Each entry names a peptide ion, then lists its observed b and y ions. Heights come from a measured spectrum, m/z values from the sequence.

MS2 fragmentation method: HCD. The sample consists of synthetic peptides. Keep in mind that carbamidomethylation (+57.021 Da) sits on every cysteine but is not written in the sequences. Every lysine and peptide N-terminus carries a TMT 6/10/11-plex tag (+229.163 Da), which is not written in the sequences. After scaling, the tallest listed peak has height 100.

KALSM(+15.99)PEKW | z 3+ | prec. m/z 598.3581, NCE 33
205.097;4% (y1)
294.218;18% (b1^2)
329.736;38% (b2^2)
386.278;89% (b3^2)
394.729;33% (y4^2)
429.794;100% (b4^2)
468.247;4% (y5^2)
503.312;76% (b5^2)
562.355;45% (y2)
587.428;9% (b1)
616.360;11% (b7^2)
658.465;5% (b2)
691.398;8% (y3)
771.549;6% (b3)
788.450;90% (y4)
858.581;7% (b4)
935.486;3% (y5)
1005.617;3% (b5)
1022.518;5% (y6)
1135.602;2% (y7)
1206.639;1% (y8)

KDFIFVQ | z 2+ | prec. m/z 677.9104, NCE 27
147.076;13% (y1)
246.145;9% (y2)
393.213;3% (y3)
481.807;18% (b4^2)
555.342;52% (b5^2)
587.428;1% (b1)
604.876;100% (b6^2)
653.366;1% (y5)
702.455;4% (b2)
962.608;4% (b4)
1109.676;4% (b5)
1208.744;4% (b6)

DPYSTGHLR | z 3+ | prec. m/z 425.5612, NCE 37
175.119;26% (y1)
213.135;10% (y3^2)
241.645;6% (y4^2)
288.203;14% (y2)
292.169;3% (y5^2)
345.197;100% (b1)
425.262;17% (y3)
442.250;66% (b2)
482.283;35% (y4)
583.331;28% (y5)
605.313;26% (b3)
670.363;37% (y6)
692.345;5% (b4)
833.426;5% (y7)
850.414;2% (b6)